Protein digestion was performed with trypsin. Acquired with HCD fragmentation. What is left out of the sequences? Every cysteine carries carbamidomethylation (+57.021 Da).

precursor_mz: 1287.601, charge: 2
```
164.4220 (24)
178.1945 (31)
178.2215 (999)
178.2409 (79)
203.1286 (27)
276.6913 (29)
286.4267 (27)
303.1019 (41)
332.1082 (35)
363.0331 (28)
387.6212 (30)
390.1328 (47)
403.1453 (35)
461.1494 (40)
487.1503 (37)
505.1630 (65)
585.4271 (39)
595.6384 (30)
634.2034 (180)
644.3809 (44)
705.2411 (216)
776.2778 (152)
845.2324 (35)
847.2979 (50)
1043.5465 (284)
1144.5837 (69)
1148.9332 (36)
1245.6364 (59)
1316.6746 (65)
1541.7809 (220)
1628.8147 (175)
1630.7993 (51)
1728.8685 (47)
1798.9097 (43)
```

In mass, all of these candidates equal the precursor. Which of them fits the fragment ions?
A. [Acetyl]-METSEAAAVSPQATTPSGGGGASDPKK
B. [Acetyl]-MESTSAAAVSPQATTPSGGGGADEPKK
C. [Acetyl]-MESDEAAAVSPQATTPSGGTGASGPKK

Which one? C, [Acetyl]-MESDEAAAVSPQATTPSGGTGASGPKK. For the b and y ions, the match counts are 1 for A, 2 for B and 15 for C.

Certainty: 99%
Matched peaks: y7 644.38; y12 1043.55; y13 +T 1144.58; y14 +T 1245.64; y15 +A 1316.67; y17 +PQ 1541.78; y18 +S 1628.81; y20 +AV 1798.91; b2 +[Acetyl]-ME 303.10; b3 +S 390.13; b4 +D 505.16; b5 +E 634.20; b6 +A 705.24; b7 +A 776.28; b8 +A 847.30; b4-18 487.15; int(ESD) 332.11; int(SDEA) 403.15; int(ESDE) 461.15